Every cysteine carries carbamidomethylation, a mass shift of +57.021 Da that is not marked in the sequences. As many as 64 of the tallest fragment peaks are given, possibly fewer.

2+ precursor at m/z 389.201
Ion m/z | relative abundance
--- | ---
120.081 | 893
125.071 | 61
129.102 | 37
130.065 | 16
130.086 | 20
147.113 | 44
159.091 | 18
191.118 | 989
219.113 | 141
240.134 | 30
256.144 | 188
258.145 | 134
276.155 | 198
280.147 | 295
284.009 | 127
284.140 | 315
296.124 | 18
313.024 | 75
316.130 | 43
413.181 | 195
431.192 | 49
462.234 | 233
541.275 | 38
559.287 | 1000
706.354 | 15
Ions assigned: 120.081 = imm. F | 129.102 = y1-H2O | 130.086 = y1-NH3 | 147.113 = y1 | 159.091 = imm. W | 191.118 = a2 | 219.113 = b2 | 256.144 = internal PW-CO | 258.145 = y2-H2O | 276.155 = y2 | 280.147 = y4++ | 284.140 = internal PW | 316.130 = internal WE | 413.181 = internal PWE | 462.234 = y3 | 541.275 = y4-H2O | 559.287 = y4 | 706.354 = y5
Best hit: AFPWEK (confidence 0.99)
Modified residues: none
Chemical formula: C39H52N8O9
Explained intensity: 93%
Protein match: Protein sel-1 homolog 3 (SEL1L3, Q68CR1)
Residues the ladder does not order: none

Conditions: The sample under study is from Homo sapiens. Digestion enzyme: trypsin. Fragmented by HCD.